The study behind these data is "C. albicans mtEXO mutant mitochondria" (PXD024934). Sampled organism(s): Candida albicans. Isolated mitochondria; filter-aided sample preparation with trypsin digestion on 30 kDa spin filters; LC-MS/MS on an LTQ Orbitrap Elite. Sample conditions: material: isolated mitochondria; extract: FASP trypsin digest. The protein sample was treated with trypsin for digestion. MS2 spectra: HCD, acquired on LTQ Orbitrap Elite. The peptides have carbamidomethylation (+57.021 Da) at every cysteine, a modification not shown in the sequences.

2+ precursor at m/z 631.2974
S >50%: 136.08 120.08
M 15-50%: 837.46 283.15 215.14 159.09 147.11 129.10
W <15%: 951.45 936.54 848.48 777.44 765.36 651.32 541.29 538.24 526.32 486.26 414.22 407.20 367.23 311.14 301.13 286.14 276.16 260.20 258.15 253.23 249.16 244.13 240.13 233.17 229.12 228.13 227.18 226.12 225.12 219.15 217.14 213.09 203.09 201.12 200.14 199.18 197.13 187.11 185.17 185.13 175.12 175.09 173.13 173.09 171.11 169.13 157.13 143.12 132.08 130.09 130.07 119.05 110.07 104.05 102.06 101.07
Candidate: YFWNLMMEK (99%)
Theoretical neutral mass: 1260.5671 Da | Precursor error: +10.4 ppm | Share of listed intensity explained: 59% | Cleavages seen: 7 of 8 | Order not fixed by the main ion series: Y1-F2
Fragment annotation:
102.06	imm. E
104.05	imm. M
120.08	imm. F
129.10	y1-H2O
130.09	y1-NH3
136.08	imm. Y
147.11	y1
159.09	imm. W
200.14	NL-CO internal
228.13	NL internal
258.15	y2-H2O
276.16	y2
283.15	a2
301.13	WN internal
311.14	b2
407.20	y3
414.22	WNL internal
538.24	y4
651.32	y5
765.36	y6
951.45	y7